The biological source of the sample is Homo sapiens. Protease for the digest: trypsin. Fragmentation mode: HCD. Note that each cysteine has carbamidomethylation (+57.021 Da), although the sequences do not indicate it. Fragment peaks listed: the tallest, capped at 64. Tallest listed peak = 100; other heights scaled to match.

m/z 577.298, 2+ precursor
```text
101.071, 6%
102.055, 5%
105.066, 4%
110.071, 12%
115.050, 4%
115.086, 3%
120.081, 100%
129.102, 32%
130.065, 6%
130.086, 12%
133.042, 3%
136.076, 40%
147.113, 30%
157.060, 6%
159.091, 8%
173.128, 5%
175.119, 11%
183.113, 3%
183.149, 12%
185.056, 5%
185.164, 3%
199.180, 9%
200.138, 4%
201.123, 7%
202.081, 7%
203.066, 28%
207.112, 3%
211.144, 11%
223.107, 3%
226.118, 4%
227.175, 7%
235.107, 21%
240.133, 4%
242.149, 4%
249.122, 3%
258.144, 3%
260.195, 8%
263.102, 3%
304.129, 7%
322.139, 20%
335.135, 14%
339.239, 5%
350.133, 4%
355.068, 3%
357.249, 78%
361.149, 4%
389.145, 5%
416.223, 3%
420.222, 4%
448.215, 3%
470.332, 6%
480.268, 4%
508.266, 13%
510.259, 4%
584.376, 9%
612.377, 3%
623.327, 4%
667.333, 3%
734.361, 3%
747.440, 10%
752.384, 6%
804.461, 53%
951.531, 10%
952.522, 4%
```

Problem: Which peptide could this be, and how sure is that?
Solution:
1) SN(deam)FGYNIPLK, 0.99

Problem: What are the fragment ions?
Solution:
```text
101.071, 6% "unassigned"
102.055, 5% "unassigned"
105.066, 4% "unassigned"
110.071, 12% "unassigned"
115.050, 4% "unassigned"
115.086, 3% "unassigned"
120.081, 100% "F immonium"
129.102, 32% "y1-H2O"
130.065, 6% "unassigned"
130.086, 12% "y1-NH3"
133.042, 3% "unassigned"
136.076, 40% "Y immonium"
147.113, 30% "y1"
157.060, 6% "unassigned"
159.091, 8% "unassigned"
173.128, 5% "unassigned"
175.119, 11% "unassigned"
183.113, 3% "unassigned"
183.149, 12% "int(IP-CO)"
185.056, 5% "b2-H2O"
185.164, 3% "unassigned"
199.180, 9% "unassigned"
200.138, 4% "unassigned"
201.123, 7% "unassigned"
202.081, 7% "unassigned"
203.066, 28% "b2"
207.112, 3% "unassigned"
211.144, 11% "int(IP)"
223.107, 3% "unassigned"
226.118, 4% "unassigned"
227.175, 7% "unassigned"
235.107, 21% "int(N(deam)F-CO)"
240.133, 4% "unassigned"
242.149, 4% "unassigned"
249.122, 3% "unassigned"
258.144, 3% "unassigned"
260.195, 8% "y2"
263.102, 3% "int(N(deam)F)"
304.129, 7% "unassigned"
322.139, 20% "a3"
335.135, 14% "int(GYN)"
339.239, 5% "y3-H2O"
350.133, 4% "b3"
355.068, 3% "unassigned"
357.249, 78% "y3"
361.149, 4% "unassigned"
389.145, 5% "b4-H2O"
416.223, 3% "unassigned"
420.222, 4% "unassigned"
448.215, 3% "int(GYNI)"
470.332, 6% "y4"
480.268, 4% "unassigned"
508.266, 13% "unassigned"
510.259, 4% "unassigned"
584.376, 9% "y5"
612.377, 3% "unassigned"
623.327, 4% "unassigned"
667.333, 3% "unassigned"
734.361, 3% "unassigned"
747.440, 10% "y6"
752.384, 6% "unassigned"
804.461, 53% "y7"
951.531, 10% "y8"
952.522, 4% "unassigned"
```

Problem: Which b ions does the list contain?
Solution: b2 and b3.

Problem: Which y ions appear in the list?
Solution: y1, y2, y3, y4, y5, y6, y7 and y8.